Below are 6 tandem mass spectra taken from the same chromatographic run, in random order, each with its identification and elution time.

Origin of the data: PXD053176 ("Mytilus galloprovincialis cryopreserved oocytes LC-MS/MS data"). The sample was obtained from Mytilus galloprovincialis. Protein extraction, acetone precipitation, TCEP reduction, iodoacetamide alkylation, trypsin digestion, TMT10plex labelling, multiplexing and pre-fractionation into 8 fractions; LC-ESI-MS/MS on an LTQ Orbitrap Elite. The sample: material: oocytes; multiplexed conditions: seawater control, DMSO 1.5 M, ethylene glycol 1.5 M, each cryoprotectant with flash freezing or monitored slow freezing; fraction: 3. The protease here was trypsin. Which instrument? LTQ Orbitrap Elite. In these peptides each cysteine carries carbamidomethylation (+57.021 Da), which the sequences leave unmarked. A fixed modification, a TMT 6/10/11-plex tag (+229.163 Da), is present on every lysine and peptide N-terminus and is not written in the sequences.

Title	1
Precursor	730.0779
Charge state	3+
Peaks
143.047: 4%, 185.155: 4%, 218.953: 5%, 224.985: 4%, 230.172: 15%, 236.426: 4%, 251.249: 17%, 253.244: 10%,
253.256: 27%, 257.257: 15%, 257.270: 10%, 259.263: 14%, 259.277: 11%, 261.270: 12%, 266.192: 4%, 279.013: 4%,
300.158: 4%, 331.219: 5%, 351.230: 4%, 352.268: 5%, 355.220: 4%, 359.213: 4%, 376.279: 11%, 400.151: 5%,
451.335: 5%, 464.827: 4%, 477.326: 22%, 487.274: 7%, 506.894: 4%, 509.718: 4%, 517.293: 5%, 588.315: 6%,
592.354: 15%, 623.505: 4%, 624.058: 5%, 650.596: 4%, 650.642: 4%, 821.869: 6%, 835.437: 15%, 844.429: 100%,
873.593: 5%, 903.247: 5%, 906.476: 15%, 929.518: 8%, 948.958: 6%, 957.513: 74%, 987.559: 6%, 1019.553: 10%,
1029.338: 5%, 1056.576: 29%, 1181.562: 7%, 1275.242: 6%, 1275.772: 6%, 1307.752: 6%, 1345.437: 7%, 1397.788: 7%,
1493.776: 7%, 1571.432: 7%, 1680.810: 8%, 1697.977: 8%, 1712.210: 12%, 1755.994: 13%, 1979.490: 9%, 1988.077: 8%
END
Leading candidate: EQEDLLVLLADQDTK 0.99
Ion assignments:
| m/z | ion |
|---|---|
| 230.172 | intact tag |
| 300.158 | int LAD |
| 331.219 | a1 |
| 359.213 | b1 |
| 376.279 | y1 |
| 477.326 | y2 |
| 487.274 | b2 |
| 588.315 | a3 |
| 592.354 | y3 |
| 835.437 | y5 |
| 844.429 | b5 |
| 906.476 | y6 |
| 929.518 | a6 |
| 957.513 | b6 |
| 1019.553 | y7 |
| 1056.576 | b7 |
tR = 170.0 min

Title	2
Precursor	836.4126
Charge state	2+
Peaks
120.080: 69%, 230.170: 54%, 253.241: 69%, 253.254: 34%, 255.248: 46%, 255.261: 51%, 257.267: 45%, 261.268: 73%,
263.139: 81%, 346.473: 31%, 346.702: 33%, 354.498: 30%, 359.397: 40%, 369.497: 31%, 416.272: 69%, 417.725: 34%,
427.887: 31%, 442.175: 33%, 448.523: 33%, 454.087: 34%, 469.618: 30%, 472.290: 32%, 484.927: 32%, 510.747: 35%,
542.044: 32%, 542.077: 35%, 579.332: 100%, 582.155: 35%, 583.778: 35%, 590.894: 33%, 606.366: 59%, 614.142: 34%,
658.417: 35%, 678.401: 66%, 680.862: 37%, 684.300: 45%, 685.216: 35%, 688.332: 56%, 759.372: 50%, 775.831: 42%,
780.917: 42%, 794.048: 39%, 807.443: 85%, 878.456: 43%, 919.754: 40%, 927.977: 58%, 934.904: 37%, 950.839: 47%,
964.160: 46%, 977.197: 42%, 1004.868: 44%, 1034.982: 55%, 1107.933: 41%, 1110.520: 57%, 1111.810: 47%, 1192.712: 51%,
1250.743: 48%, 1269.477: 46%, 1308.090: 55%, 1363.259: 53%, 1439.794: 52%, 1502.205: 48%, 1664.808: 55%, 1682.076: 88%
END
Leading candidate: SVYVEMGDVEAPF 0.99
Ion assignments:
| m/z | ion |
|---|---|
| 120.080 | immonium F |
| 230.170 | intact tag |
| 263.139 | y2 |
| 416.272 | b2 |
| 579.332 | b3 |
| 678.401 | b4 |
| 807.443 | b5 |
| 1110.520 | b8 |
tR = 177.3 min

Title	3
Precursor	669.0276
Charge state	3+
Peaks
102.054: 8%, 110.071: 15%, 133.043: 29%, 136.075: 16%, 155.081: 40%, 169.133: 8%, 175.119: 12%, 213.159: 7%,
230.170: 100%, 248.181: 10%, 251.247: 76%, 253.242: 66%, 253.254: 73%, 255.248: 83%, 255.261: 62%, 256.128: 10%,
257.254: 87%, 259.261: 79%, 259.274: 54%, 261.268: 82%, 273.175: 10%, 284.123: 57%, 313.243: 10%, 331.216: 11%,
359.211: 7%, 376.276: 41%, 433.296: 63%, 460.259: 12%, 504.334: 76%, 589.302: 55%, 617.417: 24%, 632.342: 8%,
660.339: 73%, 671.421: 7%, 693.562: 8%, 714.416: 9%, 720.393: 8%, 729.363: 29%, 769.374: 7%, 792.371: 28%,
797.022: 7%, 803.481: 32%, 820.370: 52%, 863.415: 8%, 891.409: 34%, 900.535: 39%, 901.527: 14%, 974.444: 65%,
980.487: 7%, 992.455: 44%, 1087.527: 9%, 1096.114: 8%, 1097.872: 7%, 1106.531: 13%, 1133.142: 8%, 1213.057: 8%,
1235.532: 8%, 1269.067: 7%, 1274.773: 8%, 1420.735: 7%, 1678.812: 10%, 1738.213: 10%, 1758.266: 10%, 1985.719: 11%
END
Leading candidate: TEEACATLPGELAGK 0.99
Ion assignments:
| m/z | ion |
|---|---|
| 102.054 | immonium E |
| 133.043 | immonium C(cam) |
| 230.170 | intact tag |
| 284.123 | int PGE |
| 331.216 | b1 |
| 376.276 | y1 |
| 433.296 | y2 |
| 460.259 | b2 |
| 504.334 | y3 |
| 589.302 | b3 |
| 617.417 | y4 |
| 632.342 | a4 |
| 660.339 | b4 |
| 792.371 | a5 |
| 803.481 | y6 |
| 820.370 | b5 |
| 863.415 | a6 |
| 891.409 | b6 |
| 900.535 | y7 |
| 974.444 | b7-H2O |
| 992.455 | b7 |
| 1087.527 | b8-H2O |
tR = 115.3 min

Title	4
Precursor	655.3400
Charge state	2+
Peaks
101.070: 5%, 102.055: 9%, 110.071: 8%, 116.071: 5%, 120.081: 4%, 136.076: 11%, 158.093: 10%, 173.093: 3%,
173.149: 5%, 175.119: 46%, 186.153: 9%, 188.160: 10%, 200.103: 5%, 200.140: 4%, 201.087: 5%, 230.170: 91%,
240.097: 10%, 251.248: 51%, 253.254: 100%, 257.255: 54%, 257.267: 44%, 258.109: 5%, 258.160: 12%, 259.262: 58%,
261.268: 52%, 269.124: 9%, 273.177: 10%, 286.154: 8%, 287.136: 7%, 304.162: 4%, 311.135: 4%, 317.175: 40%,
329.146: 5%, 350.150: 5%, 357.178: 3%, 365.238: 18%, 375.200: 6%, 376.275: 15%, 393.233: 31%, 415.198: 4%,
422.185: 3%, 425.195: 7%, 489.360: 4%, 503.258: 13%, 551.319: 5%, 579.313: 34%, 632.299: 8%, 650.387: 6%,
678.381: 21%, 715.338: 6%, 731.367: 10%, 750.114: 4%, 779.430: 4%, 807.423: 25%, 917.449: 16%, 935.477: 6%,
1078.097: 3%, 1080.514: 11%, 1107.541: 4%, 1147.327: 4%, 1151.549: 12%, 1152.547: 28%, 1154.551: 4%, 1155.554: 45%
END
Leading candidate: YWVEQAER 0.99
Ion assignments:
| m/z | ion |
|---|---|
| 101.070 | immonium Q |
| 102.055 | immonium E |
| 136.076 | immonium Y |
| 158.093 | y1-NH3 |
| 175.119 | y1 |
| 230.170 | intact tag |
| 286.154 | y2-H2O |
| 287.136 | y2-NH3 |
| 304.162 | y2 |
| 311.135 | int EQA-H2O |
| 329.146 | int EQA |
| 357.178 | y6-H2O++ |
| 365.238 | a1 |
| 375.200 | y3 |
| 393.233 | b1 |
| 415.198 | int WVE |
| 503.258 | y4 |
| 551.319 | a2 |
| 579.313 | b2 |
| 632.299 | y5 |
| 650.387 | a3 |
| 678.381 | b3 |
| 731.367 | y6 |
| 779.430 | a4 |
| 807.423 | b4 |
| 917.449 | y7 |
| 935.477 | b5 |
tR = 97.4 min

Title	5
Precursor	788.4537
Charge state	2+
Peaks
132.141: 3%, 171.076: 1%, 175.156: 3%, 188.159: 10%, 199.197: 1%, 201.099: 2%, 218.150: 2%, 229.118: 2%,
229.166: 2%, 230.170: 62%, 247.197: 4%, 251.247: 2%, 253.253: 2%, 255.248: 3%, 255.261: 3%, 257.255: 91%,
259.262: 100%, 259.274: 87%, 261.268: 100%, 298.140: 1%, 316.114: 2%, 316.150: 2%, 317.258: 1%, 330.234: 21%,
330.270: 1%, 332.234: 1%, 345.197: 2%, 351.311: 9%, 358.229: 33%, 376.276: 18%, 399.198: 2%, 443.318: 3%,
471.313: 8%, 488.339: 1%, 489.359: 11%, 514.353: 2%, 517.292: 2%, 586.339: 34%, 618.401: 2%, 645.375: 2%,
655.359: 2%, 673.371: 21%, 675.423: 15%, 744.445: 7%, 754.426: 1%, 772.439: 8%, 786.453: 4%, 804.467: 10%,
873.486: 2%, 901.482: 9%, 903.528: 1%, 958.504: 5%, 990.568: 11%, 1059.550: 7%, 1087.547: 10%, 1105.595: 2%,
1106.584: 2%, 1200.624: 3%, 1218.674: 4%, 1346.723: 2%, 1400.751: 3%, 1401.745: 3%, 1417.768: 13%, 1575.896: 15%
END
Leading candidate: QLDSVEGELK 0.99
Ion assignments:
| m/z | ion |
|---|---|
| 230.170 | intact tag |
| 298.140 | int LDS-H2O |
| 316.114 | int EGE |
| 316.150 | int LDS |
| 330.234 | a1 |
| 358.229 | b1 |
| 376.276 | y1 |
| 443.318 | a2 |
| 471.313 | b2 |
| 489.359 | y2 |
| 586.339 | b3 |
| 618.401 | y3 |
| 645.375 | a4 |
| 655.359 | b4-H2O |
| 673.371 | b4 |
| 675.423 | y4 |
| 744.445 | a5 |
| 754.426 | b5-H2O |
| 772.439 | b5 |
| 786.453 | y5-H2O |
| 804.467 | y5 |
| 873.486 | a6 |
| 901.482 | b6 |
| 903.528 | y6 |
| 958.504 | b7 |
| 990.568 | y7 |
| 1059.550 | a8 |
| 1087.547 | b8 |
| 1105.595 | y8 |
| 1200.624 | b9 |
| 1218.674 | y9 |
| 1575.896 | precursor |
tR = 109.8 min

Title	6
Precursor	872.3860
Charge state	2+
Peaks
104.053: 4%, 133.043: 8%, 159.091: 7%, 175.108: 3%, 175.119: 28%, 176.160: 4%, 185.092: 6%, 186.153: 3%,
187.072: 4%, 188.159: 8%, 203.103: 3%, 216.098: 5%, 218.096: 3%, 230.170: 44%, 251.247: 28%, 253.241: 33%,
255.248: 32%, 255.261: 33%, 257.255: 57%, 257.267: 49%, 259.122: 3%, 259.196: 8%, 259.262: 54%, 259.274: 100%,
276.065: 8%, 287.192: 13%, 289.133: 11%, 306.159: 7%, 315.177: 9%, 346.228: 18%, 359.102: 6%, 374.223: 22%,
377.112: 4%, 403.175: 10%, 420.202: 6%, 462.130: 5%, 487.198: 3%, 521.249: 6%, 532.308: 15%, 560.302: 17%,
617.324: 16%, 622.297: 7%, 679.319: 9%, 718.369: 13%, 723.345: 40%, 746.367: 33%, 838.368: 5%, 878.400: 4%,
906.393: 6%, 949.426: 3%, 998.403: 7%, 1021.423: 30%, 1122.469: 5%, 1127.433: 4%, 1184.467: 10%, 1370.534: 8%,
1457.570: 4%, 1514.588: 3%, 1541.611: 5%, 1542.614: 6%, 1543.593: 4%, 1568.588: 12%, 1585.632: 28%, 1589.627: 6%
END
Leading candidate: GSWGECDTTTNMR 0.99
Ion assignments:
| m/z | ion |
|---|---|
| 104.053 | immonium M |
| 133.043 | immonium C(cam) |
| 159.091 | immonium W |
| 175.119 | y1 |
| 230.170 | intact tag |
| 259.196 | a1 |
| 287.192 | b1 |
| 289.133 | y2-NH3 |
| 306.159 | y2 |
| 346.228 | a2 |
| 359.102 | int CDT-H2O |
| 374.223 | b2 |
| 377.112 | int CDT |
| 403.175 | y3-NH3 |
| 420.202 | y3 |
| 462.130 | int GECD |
| 521.249 | y4 |
| 532.308 | a3 |
| 560.302 | b3 |
| 617.324 | b4 |
| 622.297 | y5 |
| 718.369 | a5 |
| 723.345 | y6 |
| 746.367 | b5 |
| 838.368 | y7 |
| 878.400 | a6 |
| 906.393 | b6 |
| 998.403 | y8 |
| 1021.423 | b7 |
| 1122.469 | b8 |
| 1127.433 | y9 |
| 1184.467 | y10 |
| 1370.534 | y11 |
| 1457.570 | y12 |
tR = 85.1 min